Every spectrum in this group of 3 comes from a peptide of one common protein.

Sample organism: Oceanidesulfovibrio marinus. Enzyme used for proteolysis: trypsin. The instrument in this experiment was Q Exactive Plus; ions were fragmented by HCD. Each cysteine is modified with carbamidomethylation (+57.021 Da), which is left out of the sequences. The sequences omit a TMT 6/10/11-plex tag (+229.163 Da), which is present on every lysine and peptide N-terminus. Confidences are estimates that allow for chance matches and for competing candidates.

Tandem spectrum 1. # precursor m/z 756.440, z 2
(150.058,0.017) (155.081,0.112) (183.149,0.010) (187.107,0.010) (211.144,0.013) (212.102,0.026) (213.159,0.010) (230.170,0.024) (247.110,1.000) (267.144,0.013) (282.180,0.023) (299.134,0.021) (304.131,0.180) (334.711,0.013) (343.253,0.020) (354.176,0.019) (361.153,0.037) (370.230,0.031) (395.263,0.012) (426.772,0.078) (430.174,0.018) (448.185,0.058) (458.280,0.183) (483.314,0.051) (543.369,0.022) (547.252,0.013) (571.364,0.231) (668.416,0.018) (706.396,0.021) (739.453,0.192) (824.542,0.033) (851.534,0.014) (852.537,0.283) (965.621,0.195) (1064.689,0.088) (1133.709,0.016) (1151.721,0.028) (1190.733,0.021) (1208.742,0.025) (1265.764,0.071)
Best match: LDIPAILVSGGPM
Confidence in the match: secure, 99%
Assignments:
mz,ion
150.06,y1
247.11,y2
304.13,y3
361.15,y4
448.19,y5
547.25,y6
343.25,b1
458.28,b2
571.36,b3
668.42,b4
739.45,b5
852.54,b6
965.62,b7
1064.69,b8
1151.72,b9
1208.74,b10
1265.76,b11
430.17,y5-H2O
1133.71,b9-H2O
1190.73,b10-H2O
543.37,a3
824.54,a6
155.08,internal-GP
183.15,internal-IP-CO
187.11,internal-VS
211.14,internal-IP
212.10,internal-GGP
213.16,internal-LV
282.18,internal-IPA
299.13,internal-SGGP
395.26,internal-IPAI
230.17,whole tag

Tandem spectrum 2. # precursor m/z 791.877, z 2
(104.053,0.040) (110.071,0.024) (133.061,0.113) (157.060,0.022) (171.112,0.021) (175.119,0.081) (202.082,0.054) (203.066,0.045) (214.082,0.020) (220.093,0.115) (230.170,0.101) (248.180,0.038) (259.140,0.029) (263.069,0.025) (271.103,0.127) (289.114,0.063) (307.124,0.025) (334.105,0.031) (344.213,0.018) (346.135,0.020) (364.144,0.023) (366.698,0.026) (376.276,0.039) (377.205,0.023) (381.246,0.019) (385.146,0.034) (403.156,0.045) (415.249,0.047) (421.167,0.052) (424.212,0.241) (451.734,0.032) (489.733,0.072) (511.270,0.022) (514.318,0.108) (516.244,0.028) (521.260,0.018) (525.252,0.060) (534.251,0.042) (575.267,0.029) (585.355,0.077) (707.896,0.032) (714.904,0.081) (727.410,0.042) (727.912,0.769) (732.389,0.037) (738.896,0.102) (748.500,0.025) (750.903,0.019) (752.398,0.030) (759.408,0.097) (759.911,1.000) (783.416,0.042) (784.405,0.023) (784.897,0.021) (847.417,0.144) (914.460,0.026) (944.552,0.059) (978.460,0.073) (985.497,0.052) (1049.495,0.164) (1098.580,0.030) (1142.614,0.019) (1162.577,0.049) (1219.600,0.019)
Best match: NAVAM(+15.99)DMALGGSSN
Confidence in the match: secure, 99%
Assignments:
mz,ion
133.06,y1
220.09,y2
307.12,y3
364.14,y4
421.17,y5
534.25,y6
344.21,b1
415.25,b2
514.32,b3
585.36,b4
732.39,b5
847.42,b6
978.46,b7
1049.50,b8
1162.58,b9
1219.60,b10
202.08,y2-H2O
203.07,y2-NH3
289.11,y3-H2O
346.14,y4-H2O
403.16,y5-H2O
516.24,y6-H2O
783.42,b6-CH4SO
914.46,b7-CH4SO
985.50,b8-CH4SO
1098.58,b9-CH4SO
334.11,internal-AM(+15.99)D
104.05,imm. M
230.17,whole tag

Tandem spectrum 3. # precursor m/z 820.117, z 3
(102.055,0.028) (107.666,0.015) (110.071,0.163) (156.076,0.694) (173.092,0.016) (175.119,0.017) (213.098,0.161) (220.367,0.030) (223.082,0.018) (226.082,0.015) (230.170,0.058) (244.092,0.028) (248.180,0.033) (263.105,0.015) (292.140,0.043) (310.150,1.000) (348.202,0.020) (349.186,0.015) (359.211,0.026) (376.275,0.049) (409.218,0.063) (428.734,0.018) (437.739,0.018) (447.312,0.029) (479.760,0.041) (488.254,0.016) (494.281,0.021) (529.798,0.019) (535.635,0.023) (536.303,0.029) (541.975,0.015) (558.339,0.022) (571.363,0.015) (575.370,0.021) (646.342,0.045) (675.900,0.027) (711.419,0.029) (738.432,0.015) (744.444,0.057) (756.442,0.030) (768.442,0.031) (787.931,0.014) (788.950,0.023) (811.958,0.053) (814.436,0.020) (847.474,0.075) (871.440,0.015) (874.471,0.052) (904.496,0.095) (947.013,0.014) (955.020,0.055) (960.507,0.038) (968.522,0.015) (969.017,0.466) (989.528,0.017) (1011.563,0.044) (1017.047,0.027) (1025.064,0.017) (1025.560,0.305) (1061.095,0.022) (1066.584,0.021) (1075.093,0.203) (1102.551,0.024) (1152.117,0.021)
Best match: EELNRPLIGVANSANEIVPGH
Confidence in the match: secure, 99%
Assignments:
mz,ion
156.08,y1
213.10,y2
310.15,y3
409.22,y4
359.21,b1
488.25,b2
675.90,b10++
711.42,b11++
768.44,b12++
811.96,b13++
847.47,b14++
904.50,b15++
969.02,b16++
1025.56,b17++
1075.09,b18++
292.14,y3-H2O
960.51,b16-NH3++
1017.05,b17-NH3++
1066.58,b18-NH3++
814.44,prec-NH3+++
226.08,internal-NE-H2O
244.09,internal-NE
102.06,imm. E
110.07,imm. H
230.17,whole tag

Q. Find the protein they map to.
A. Dihydroxy-acid dehydratase (ilvD, A0A6P1ZKK4).

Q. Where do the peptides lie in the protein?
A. EELNRPLIGVANSANEIVPGH (27-47), LDIPAILVSGGPM (133-145), NAVAMDMALGGSSN (256-269).

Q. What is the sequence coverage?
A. Sequence coverage: 48/559 residues, 9%.